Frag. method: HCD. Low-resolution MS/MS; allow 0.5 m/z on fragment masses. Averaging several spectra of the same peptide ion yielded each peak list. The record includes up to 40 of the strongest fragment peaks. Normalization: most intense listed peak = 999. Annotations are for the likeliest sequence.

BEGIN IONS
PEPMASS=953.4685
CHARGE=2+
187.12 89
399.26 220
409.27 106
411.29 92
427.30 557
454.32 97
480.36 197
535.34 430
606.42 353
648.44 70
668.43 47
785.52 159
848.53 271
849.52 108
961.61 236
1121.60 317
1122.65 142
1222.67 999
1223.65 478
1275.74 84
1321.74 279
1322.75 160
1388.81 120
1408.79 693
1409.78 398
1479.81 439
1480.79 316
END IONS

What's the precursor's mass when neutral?
It comes to 1904.922 Da, via (m/z − 1.00728) × 2.

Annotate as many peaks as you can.
535.34: y4
606.42: y5 +A
848.53: y7 +EL
961.61: y8 +L
1121.60: y9 +C[Carbamidomethyl]
1222.67: y10 +T
1321.74: y11 +V
1408.79: y12 +S
1479.81: y13 +A
427.30: b4
785.52: b8
409.27: b4-18
480.36: b5-18
399.26: a4
849.52: y7 13C
1122.65: y9 13C
1223.65: y10 13C
1322.75: y11 13C
1409.78: y12 13C
1480.79: y13 13C

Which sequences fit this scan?
PSELASVTC[Carbamidomethyl]LELADIC[Carbamidomethyl]K, confident

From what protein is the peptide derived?
Aminoaldehyde dehydrogenase 1a (AMADH1A, C0P9J6), residues 188 to 204; number of other genes with the same peptide: 1.

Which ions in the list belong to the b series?
b4 and b8.